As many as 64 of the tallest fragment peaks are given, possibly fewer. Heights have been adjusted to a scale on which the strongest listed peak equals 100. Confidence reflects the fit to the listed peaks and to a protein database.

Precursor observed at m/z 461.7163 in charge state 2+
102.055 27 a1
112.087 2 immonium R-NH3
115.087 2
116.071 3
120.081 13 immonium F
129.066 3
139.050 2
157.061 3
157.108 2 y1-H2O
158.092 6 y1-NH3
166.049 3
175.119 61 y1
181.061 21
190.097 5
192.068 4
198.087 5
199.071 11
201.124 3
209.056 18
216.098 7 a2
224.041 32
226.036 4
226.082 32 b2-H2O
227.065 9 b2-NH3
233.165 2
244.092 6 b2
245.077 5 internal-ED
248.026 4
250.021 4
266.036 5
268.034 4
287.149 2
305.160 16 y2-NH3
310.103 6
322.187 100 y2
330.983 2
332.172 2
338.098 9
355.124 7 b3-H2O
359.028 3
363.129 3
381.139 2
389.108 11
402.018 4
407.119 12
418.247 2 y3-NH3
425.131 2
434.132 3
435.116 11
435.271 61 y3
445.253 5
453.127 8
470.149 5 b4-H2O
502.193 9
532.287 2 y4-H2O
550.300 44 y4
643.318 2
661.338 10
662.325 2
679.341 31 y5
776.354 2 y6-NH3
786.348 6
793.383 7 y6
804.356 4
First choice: ENEDIFR (99%)
Matched intensity: 63%
Bonds covered: 6 of 6
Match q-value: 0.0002
Protein match: Iron-sulfur cluster assembly protein SufB (sufB, O32162)
Location: 152-158
Observed mass: 921.418 Da
Order not fixed by the main ion series: none

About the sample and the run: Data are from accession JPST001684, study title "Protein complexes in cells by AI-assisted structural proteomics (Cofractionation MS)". The analysed material came from Bacillus subtilis subsp. subtilis str. 168. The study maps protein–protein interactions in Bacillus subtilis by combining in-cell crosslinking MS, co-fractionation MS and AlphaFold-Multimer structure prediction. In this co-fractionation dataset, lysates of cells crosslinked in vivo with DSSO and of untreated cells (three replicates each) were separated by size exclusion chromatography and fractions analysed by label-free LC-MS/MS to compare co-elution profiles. The sample: strain: 168. The protease here was trypsin. The instrument in this experiment was Q Exactive.